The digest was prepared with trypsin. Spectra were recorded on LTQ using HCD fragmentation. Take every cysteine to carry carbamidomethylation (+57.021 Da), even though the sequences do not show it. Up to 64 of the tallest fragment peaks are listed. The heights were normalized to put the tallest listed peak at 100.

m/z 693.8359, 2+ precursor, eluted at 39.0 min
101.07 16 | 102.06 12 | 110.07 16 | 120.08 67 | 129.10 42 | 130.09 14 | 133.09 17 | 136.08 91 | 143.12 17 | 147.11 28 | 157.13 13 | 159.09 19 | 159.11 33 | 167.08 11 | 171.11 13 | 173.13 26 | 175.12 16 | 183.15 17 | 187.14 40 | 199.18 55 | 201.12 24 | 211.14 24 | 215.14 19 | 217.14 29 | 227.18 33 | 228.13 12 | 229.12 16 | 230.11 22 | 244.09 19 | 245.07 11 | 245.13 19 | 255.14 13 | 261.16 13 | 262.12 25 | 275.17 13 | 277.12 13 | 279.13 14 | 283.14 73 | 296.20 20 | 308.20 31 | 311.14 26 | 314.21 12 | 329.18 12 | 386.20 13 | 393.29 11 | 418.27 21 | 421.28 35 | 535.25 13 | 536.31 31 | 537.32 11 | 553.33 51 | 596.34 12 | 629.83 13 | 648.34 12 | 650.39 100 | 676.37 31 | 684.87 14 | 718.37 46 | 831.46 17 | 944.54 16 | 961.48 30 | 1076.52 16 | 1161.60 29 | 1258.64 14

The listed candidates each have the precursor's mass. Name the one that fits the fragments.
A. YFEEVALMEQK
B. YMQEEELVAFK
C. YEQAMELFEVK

A. Matched b and y ions by option: 6 for A, 1 for B and 1 for C.

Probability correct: 0.99
What each peak is: 147.11 [y1]; 275.17 [y2]; 535.25 [y4]; 648.34 [y5]; 1076.52 [y9]; 311.14 [b2]; 129.10 [y1-H2O]; 130.09 [y1-NH3]; 386.20 [y3-H2O]; 283.14 [a2]; 101.07 [Q immonium]; 102.06 [E immonium]; 120.08 [F immonium]; 136.08 [Y immonium]